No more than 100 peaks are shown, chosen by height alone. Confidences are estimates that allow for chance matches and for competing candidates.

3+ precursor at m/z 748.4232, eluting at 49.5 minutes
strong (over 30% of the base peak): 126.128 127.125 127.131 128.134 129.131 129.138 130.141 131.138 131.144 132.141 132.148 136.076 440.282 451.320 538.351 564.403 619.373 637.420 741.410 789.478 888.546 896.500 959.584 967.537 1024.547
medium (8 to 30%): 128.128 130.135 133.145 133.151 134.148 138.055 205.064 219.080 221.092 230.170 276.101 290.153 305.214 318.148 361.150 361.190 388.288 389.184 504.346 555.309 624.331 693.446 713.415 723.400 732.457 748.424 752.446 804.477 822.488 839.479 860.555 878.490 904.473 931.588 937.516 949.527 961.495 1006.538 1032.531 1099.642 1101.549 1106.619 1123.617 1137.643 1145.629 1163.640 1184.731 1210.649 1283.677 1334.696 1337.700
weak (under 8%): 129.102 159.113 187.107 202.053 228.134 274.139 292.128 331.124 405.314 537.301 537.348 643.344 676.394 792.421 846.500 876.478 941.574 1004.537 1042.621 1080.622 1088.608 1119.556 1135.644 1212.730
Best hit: K(tmtpro)ADIGVAM(ox)GIAGSDVSK(tmtpro)
Confidence: confident
PTMs: a TMTpro tag on K1, oxidation on M8 and a TMTpro tag on K17
Molecular formula: C84[13C]14H169N21[15N]4O31S
Explained intensity: 70%
Bonds covered: 15 of 16
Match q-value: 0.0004
Protein's organism: Rattus norvegicus
Stretches of unproven order: K1-A2
Assignments:
- 126.128: tag reporter
- 127.125: tag reporter
- 127.131: tag reporter
- 128.128: tag reporter
- 128.134: tag reporter
- 129.131: tag reporter
- 129.138: tag reporter
- 130.135: tag reporter
- 130.141: tag reporter
- 131.138: tag reporter
- 131.144: tag reporter
- 132.141: tag reporter
- 132.148: tag reporter
- 133.145: tag reporter
- 133.151: tag reporter
- 134.148: tag reporter
- 159.113: internal VS-CO
- 187.107: internal VS
- 205.064: internal M(ox)G
- 219.080: internal AM(ox)
- 228.134: internal GVA
- 276.101: internal AM(ox)G
- 305.214: tag ion
- 318.148: internal VAM(ox)
- 331.124: internal AGSD
- 389.184: internal AM(ox)GI
- 405.314: a1
- 451.320: y1
- 504.346: b2
- 538.351: y2
- 619.373: b3
- 637.420: y3
- 732.457: b4
- 748.424: p+++
- 752.446: y4
- 789.478: b5
- 839.479: y5
- 860.555: a6
- 878.490: y6-H2O
- 888.546: b6
- 896.500: y6
- 931.588: a7
- 941.574: b7-H2O
- 949.527: y7-H2O
- 959.584: b7
- 967.537: y7
- 1042.621: b8-CH4SO
- 1080.622: y8
- 1088.608: b8-H2O
- 1099.642: b9-CH4SO
- 1106.619: b8
- 1135.644: a9
- 1137.643: y9
- 1145.629: b9-H2O
- 1163.640: b9
- 1212.730: b10-CH4SO
- 1337.700: y11-H2O

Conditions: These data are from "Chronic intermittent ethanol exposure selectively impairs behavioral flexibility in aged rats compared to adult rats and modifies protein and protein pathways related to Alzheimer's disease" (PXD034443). In terms of species, the sample is from Rattus norvegicus. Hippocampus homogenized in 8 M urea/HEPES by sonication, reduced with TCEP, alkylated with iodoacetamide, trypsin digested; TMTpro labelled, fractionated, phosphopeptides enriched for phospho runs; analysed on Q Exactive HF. Sample details: material: hippocampus; time: young adult (8 weeks old at start); tmt mix: ethanol gavage and water gavage rats; fraction: 23. The digest was prepared with trypsin. The experiment used Q Exactive HF as its mass spectrometer.